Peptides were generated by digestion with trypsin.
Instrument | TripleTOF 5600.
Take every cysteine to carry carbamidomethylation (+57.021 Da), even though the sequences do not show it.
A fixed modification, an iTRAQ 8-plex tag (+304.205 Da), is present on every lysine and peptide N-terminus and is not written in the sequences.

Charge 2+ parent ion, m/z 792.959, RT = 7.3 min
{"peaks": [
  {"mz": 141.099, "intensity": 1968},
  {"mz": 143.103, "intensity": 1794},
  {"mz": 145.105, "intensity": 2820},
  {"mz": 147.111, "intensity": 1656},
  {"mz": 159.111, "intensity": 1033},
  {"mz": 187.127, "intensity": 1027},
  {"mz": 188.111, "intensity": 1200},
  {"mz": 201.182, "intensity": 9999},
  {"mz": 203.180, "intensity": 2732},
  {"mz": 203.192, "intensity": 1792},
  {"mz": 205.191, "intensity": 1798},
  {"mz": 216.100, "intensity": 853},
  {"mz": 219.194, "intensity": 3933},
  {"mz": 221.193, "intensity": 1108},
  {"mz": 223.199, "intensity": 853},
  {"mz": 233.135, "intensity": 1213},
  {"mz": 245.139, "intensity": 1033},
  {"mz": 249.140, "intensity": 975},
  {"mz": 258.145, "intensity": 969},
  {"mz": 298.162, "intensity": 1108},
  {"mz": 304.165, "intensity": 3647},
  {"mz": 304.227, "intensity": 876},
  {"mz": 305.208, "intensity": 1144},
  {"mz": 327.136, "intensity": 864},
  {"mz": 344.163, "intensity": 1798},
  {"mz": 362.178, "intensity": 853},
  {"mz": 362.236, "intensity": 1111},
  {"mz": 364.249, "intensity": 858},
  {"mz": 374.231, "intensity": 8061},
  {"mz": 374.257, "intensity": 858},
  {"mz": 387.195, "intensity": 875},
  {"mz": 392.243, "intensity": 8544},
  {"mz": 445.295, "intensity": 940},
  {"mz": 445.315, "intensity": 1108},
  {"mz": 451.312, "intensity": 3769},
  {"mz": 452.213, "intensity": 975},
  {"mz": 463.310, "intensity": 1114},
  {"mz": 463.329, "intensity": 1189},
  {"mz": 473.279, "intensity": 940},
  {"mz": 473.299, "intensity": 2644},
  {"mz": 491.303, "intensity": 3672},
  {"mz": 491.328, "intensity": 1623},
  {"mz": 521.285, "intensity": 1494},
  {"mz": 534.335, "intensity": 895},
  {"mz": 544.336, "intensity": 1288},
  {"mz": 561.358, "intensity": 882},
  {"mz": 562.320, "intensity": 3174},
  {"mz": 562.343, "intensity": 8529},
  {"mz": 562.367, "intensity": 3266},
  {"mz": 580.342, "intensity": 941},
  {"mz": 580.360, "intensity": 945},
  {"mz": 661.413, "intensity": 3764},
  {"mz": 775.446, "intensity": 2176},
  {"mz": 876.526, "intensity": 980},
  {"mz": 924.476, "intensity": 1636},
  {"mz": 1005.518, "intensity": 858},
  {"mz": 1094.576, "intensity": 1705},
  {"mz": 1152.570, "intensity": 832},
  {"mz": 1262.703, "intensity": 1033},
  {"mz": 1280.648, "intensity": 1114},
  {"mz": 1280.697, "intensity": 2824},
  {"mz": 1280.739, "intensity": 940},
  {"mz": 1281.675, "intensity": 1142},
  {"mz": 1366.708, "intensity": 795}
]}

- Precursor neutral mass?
  The calculation (m/z − 1.00728) × 2 returns 1583.903 Da.

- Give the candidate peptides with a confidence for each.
  1) SVAVNTEEK - 99%

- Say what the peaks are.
  whole tag: 305.208
a1+: 364.249
b1+: 392.243
y1+: 451.312
a2+: 463.310
b2-H2O+: 473.299
b2+: 491.303
b3-H2O+: 544.336
b3+: 562.343
y2+: 580.360
b4+: 661.413
b5+: 775.446
b6+: 876.526
y5+: 924.476
y7+: 1094.576

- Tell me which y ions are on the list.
  y1, y2, y5 and y7.

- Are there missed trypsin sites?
  There are none.